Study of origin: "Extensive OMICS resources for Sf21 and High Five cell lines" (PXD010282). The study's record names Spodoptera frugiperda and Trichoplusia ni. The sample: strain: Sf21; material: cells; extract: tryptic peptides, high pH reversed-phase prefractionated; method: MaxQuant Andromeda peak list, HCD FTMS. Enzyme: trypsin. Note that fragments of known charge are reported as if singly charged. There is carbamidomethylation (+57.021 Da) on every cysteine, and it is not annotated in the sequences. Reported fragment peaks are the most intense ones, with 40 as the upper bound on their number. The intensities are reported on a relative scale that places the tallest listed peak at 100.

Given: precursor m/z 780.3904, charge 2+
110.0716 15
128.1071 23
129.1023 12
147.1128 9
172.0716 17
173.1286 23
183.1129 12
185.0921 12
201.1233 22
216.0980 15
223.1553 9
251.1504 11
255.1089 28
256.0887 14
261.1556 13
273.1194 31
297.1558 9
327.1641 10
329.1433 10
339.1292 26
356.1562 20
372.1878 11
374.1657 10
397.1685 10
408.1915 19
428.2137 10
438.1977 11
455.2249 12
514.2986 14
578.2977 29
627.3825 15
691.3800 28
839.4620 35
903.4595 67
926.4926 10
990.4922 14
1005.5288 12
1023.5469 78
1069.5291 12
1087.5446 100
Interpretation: VTNGTPSPDLGLM(ox)NK
Match confidence: 99%
PTMs: oxidation on M13; Chemical formula: C65H110N18O24S; Calculated monoisotopic mass: 1558.7661 Da; Mass error: +0.1 ppm; Cleavages seen: 10 of 14; Organism: Spodoptera frugiperda; Measured neutral mass: 1558.766 Da; Residues the ladder does not order: V1-T2, N3-G4, P8-D9, G11-L12
Peak identities:
| m/z | ion |
|---|---|
| 147.1128 | y1 +K |
| 261.1556 | y2 +N |
| 408.1915 | y3 +M(ox) |
| 578.2977 | y5 +GL |
| 691.3800 | y6 +L |
| 903.4595 | y8 +PD |
| 990.4922 | y9 +S |
| 1087.5446 | y10 +P |
| 201.1233 | b2 +VT |
| 372.1878 | b4 +NG |
| 129.1023 | y1-H2O |
| 514.2986 | y5-CH4SO |
| 627.3825 | y6-CH4SO |
| 839.4620 | y8-CH4SO |
| 926.4926 | y9-CH4SO |
| 1023.5469 | y10-CH4SO |
| 1069.5291 | y10-H2O |
| 183.1129 | b2-H2O |
| 297.1558 | b3-H2O |
| 455.2249 | b5-H2O |
| 173.1286 | a2 |
| 172.0716 | int NG |
| 185.0921 | int PS |
| 216.0980 | int TN |
| 255.1089 | int TNG-H2O |
| 273.1194 | int TNG |
| 374.1657 | int TNGT |
| 397.1685 | int PSPD |